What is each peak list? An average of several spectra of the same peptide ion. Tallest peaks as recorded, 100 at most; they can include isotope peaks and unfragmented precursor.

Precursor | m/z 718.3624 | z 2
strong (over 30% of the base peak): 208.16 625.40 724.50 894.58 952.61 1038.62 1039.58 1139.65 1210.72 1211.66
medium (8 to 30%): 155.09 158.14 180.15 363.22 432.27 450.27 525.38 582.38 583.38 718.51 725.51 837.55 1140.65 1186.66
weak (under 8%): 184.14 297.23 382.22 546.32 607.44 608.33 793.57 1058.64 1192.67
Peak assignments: y5+ 625.40, y6+ +V 724.50, y7+ +L 837.55, y8+ +G 894.58, y10+ +SG 1038.62, y11+ +T 1139.65, y12+ +A 1210.72, b3+ +QPA 297.23, y1-NH3+ 158.14, y5-H2O+ 607.44, y12-H2O+ 1192.67, b2-H2O+ 208.16, b6-NH3+ 525.38, b7-NH3+ 582.38, b9-H2O+ 793.57, b11-NH3+ 1058.64, b12-H2O+ 1186.66, b7-NH3+ M+1 583.38, y6+ M+1 725.51, y10+ M+1 1039.58, y11+ M+1 1140.65, y12+ M+1 1211.66
Best candidate: QPATSGGLVTYEGR
Reliability: confident
Calculated mass: 1434.7103 Da
Share of listed intensity explained: 78%
Backbone bonds with an ion: 7 of 13
Residues the ladder does not order: Q1-P2, S5-G6, T10-R14

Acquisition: Source species: Zea mays. Spectra were acquired by HCD fragmentation. Expect fragment mass errors of up to 0.5 m/z.